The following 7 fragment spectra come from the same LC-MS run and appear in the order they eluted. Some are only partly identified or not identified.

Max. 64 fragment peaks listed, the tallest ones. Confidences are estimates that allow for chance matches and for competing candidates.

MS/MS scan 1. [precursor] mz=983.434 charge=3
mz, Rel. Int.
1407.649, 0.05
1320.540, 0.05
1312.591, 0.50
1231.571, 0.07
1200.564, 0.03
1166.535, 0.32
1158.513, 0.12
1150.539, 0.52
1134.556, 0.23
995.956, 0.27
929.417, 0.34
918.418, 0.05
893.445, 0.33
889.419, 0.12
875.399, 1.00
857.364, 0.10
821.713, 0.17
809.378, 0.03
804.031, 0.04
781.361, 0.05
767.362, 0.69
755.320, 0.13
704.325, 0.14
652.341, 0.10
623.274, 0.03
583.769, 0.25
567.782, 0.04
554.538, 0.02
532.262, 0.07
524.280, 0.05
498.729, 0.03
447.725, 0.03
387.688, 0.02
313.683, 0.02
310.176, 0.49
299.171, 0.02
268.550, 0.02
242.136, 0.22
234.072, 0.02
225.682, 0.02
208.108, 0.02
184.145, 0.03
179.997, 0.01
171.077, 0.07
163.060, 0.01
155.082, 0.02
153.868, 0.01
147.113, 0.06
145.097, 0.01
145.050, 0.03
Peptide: no peptide assigned

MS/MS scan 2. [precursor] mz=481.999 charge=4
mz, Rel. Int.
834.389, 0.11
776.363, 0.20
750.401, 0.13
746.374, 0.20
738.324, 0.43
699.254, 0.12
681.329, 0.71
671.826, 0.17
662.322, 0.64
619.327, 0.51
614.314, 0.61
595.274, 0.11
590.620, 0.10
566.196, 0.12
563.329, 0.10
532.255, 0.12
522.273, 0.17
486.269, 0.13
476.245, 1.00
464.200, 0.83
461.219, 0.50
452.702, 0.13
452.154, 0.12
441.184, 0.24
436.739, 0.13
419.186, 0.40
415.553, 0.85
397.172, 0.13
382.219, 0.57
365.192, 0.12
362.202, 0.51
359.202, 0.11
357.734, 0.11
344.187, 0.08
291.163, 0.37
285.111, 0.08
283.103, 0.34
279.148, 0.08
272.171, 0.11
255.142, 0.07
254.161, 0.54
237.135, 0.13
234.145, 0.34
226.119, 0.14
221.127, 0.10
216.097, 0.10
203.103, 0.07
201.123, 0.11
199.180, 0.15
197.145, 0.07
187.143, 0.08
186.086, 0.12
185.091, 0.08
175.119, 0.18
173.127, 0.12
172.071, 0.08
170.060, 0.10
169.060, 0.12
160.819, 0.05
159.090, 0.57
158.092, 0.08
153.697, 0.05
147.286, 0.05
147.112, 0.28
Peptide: RPQPSDSERPRPYSPR (confident)
Ion assignments: y10^3+ at 415.553, b6 at 681.329, y10-17^2+ at 614.314, b3 at 382.219, b2 at 254.161, y1 at 175.119, y11-17^2+ at 671.826, b2-17 at 237.135, y7^2+ at 436.739, b3-17 at 365.192, y3 at 359.202, y2 at 272.171, y1-17 at 158.092, y2-17 at 255.142

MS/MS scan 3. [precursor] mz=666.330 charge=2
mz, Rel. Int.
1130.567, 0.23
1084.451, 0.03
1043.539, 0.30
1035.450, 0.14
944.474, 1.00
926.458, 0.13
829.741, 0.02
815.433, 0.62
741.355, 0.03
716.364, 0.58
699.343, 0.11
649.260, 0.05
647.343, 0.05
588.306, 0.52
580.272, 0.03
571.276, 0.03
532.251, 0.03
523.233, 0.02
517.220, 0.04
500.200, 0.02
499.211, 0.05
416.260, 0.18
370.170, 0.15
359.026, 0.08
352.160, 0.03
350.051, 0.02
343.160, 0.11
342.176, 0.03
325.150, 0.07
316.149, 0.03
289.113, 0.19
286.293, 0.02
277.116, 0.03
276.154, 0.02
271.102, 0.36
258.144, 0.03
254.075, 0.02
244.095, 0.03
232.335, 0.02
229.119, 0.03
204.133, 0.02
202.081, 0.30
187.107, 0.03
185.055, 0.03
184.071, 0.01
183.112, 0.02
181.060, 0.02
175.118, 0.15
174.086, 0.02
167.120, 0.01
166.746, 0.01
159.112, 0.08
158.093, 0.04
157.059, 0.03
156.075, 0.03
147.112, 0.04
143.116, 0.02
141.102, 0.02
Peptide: no confident match

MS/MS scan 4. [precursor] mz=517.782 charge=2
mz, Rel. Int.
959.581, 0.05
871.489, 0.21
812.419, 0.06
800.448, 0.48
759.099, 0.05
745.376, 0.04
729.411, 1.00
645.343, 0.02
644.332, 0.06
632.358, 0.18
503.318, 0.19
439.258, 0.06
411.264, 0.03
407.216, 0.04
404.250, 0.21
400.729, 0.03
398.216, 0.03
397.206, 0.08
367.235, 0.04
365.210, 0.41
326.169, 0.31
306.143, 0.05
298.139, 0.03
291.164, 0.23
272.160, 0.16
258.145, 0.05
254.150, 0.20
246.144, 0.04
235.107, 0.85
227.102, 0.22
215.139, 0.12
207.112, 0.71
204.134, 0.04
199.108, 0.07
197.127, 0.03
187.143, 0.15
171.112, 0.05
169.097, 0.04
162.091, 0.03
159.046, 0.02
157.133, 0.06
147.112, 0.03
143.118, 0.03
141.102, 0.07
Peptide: no reliable match

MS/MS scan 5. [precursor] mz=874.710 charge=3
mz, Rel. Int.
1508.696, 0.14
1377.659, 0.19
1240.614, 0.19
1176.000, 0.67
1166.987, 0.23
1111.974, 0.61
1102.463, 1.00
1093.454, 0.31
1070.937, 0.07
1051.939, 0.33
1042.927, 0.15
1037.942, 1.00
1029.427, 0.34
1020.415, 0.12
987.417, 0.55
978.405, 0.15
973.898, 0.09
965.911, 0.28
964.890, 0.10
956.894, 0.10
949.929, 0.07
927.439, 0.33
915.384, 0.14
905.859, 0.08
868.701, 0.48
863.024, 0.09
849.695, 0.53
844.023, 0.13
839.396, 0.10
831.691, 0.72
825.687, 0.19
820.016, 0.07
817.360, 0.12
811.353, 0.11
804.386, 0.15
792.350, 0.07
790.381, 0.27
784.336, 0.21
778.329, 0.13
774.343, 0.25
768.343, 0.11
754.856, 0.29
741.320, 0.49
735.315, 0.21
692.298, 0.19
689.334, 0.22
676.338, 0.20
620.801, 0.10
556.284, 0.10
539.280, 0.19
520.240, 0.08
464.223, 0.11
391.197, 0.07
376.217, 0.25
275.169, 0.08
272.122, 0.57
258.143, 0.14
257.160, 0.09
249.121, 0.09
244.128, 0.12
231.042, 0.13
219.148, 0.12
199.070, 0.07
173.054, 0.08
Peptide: no confident match

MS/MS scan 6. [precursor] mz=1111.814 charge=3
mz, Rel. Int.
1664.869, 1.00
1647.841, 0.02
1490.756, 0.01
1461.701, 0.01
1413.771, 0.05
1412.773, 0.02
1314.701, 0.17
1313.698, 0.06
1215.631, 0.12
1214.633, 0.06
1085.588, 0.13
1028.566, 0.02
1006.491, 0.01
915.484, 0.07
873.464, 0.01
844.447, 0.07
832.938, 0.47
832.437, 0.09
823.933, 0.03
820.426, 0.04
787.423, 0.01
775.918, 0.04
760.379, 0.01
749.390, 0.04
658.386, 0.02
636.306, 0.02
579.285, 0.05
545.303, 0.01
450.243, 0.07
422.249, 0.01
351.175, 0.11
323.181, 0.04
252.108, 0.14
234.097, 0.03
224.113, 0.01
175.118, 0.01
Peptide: no confident match

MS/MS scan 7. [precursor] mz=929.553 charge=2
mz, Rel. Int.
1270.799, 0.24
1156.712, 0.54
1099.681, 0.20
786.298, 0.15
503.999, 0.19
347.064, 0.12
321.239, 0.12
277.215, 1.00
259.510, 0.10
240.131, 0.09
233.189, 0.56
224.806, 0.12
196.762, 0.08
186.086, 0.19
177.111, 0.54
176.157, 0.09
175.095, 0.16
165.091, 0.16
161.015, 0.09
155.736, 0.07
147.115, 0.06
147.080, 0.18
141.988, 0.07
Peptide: no peptide assigned

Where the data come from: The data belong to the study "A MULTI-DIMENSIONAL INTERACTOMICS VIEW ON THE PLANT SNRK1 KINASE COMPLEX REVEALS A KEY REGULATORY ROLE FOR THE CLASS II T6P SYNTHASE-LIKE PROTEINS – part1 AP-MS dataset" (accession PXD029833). Species: Arabidopsis thaliana. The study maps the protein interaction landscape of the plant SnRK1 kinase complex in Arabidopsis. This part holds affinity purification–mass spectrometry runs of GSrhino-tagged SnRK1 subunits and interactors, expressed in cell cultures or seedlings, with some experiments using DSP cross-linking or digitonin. Peptides were generated by digestion with trypsin.